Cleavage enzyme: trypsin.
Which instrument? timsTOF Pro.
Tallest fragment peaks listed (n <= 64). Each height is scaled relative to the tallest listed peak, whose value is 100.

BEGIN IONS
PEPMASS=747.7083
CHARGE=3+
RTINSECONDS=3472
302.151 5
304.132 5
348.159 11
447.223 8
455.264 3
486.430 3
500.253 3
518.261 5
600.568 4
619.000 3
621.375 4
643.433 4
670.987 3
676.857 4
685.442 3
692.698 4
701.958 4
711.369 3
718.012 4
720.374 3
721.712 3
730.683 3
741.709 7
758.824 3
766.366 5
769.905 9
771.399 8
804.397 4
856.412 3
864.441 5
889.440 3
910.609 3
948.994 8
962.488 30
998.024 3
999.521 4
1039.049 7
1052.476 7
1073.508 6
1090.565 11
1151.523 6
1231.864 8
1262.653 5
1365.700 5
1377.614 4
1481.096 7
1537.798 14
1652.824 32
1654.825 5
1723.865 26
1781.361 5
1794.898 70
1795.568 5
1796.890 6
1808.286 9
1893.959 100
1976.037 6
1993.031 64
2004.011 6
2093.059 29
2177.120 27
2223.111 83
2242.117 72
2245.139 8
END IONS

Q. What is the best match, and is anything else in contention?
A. {"M[Oxidation]TVVAADGQYVKPVTVDEFR": "99%"}

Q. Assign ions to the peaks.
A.
  766.366 y6
  962.488 y8
  1090.565 y9
  676.857 y11 2+
  1537.798 y13
  1652.824 y14
  1723.865 y15
  1794.898 y16
  1893.959 y17
  1993.031 y18
  348.159 b3
  447.223 b4
  518.261 b5
  1052.476 b10
  1151.523 b11
  889.440 y16-NH3 2+
  1976.037 y18-NH3
  1039.049 y19-NH3 2+
  500.253 b5-H2O
  741.709 p-H2O 3+

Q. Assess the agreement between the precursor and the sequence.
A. The expected m/z is 747.7122, making the error -5.2 ppm.

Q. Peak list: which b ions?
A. b3, b4, b5, b10 and b11.

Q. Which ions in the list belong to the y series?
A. y6, y8, y9, y11, y13, y14, y15, y16, y17 and y18.